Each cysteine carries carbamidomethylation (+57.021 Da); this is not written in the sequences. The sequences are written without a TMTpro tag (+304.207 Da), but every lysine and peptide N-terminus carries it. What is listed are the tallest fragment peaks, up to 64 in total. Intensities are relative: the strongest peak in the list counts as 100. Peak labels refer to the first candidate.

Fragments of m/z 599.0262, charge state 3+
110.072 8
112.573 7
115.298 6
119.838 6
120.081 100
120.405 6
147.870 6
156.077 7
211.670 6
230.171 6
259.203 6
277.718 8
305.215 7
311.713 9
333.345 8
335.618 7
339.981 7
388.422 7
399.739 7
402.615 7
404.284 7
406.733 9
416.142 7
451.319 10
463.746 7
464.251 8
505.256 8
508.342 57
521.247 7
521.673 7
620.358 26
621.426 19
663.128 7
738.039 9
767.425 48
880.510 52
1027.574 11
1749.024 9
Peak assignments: 120.081 [imm. F], 305.215 [cleaved tag], 404.284 [b1+], 451.319 [y1+], 508.342 [y2+], 620.358 [b3+], 621.426 [y3+], 767.425 [b4+], 880.510 [b5+], 1027.574 [b6+]
Candidate: VTDFLFFLGK
Posterior probability: 0.99
Modified residues: only the fixed ones; Monoisotopic mass: 1794.0577 Da; Error: -0.5 ppm; Explained intensity: 63%; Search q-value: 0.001; Neutral mass: 1794.057 Da; Order not shown by the fragments: T2-D3

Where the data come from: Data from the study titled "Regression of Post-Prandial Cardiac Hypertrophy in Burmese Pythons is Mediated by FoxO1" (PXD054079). The sample under study is from Python bivittatus. Experimental condition: material: heart ventricle tissue; mixed: pooled feeding timepoints (TMT multiplex). The digesting enzyme was trypsin. The experiment used Q Exactive HF-X as its mass spectrometer. Multiply charged fragments may be listed at their singly charged m/z, since the data were charge-deconvoluted.